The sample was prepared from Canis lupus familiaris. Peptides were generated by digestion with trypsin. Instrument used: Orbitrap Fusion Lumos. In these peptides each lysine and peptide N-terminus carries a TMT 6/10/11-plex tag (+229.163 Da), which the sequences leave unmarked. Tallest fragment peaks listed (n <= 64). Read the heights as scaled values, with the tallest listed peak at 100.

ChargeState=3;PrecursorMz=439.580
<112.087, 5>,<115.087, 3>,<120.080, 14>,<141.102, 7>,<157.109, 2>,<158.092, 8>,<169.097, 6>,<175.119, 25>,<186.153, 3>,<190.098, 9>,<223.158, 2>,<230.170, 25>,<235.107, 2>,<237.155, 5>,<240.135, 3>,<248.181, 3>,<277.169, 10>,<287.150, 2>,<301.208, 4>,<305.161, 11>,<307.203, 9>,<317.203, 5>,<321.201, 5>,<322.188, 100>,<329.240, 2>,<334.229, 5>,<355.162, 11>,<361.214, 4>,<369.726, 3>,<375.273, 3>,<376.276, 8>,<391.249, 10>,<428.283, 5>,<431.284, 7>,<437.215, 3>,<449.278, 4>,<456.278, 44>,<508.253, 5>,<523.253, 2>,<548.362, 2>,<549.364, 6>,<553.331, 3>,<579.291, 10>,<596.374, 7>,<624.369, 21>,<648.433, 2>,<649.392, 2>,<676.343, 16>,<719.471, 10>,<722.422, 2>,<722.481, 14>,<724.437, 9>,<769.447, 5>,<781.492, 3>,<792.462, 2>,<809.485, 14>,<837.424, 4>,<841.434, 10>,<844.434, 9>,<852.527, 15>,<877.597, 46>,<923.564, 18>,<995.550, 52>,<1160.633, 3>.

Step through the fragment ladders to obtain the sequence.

Given a precursor m/z of 439.580 and a charge of 3+, the neutral mass equals 1315.718 Da.

y ladder from the C-terminus, baseline water + proton = 19.018:
y1 175.119: +156.101 = R
y2 322.188: +147.069 = F
y3 437.215: +115.027 = D
y4 508.253: +71.038 = A
y5 579.291: +71.038 = A
y6 676.343: +97.052 = P
y8 844.434: +168.091 = a gap, perhaps A + P
What remains between the final y ion and the whole peptide (MH+)? 472.29 = a gap, perhaps R + S, after taking off the terminal +229.16

Take a proton (1.007) as the start and read the b series from the N-terminus:
b1 317.203: +316.196 = S with the terminal +229.16
b(n) 809.485: +492.282 = an unread stretch
b(n) 995.550: +186.065 = a gap, perhaps W, or A + D, or E + G
The last b ion falls 303.16 short of MH+ minus water, which corresponds to a gap, perhaps F + R

Across the two ladders, b 317.203 to the complement of y 844.434: 156.10 = R

Sequence with mass gaps: SR(168.091 Da)PAADFR.

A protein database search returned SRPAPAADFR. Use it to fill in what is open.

168.091 = PA (calculated 168.090)
Calculated mass 1315.720 Da; observed 1315.718 Da.

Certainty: 0.99
Fragment ions: 112.087 [immonium R-NH3]; 120.080 [immonium F]; 141.102 [int PA-CO]; 157.109 [y1-H2O]; 158.092 [y1-NH3]; 169.097 [int PA]; 175.119 [y1]; 230.170 [whole tag]; 237.155 [b2++]; 240.135 [int APA]; 277.169 [b3-NH3++]; 305.161 [y2-NH3]; 317.203 [b1]; 321.201 [b4++]; 322.188 [y2]; 355.162 [int PAAD]; 361.214 [b5-NH3++]; 369.726 [b5++]; 437.215 [y3]; 456.278 [b2-NH3]; 508.253 [y4]; 523.253 [int PAPAAD]; 553.331 [b3-NH3]; 579.291 [y5]; 624.369 [b4-NH3]; 676.343 [y6]; 781.492 [a6]; 792.462 [b6-NH3]; 809.485 [b6]; 844.434 [y8]; 995.550 [b8]